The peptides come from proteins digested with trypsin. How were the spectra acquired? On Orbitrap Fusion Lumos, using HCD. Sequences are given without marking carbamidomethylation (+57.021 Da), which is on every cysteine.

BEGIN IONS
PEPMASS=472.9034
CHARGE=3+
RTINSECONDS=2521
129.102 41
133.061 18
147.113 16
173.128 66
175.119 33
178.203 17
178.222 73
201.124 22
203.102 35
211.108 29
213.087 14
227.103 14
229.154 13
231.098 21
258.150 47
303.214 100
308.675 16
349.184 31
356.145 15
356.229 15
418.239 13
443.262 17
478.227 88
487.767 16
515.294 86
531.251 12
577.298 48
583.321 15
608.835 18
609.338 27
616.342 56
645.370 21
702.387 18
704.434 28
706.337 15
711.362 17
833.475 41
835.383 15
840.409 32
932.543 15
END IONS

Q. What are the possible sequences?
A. {"K[+114.0429]LPEEEVESSR": "99%"}

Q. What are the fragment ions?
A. {"y1": 175.119, "y3": 349.184, "internal-PEE": 356.145, "b2": 356.229, "y4": 478.227, "y9++": 531.251, "y5": 577.298, "y6": 706.337, "b5": 711.362, "y7": 835.383, "b6": 840.409}

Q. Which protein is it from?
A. Pericentriolar material 1 protein (PCM1, Q15154), residues 1198 to 1208.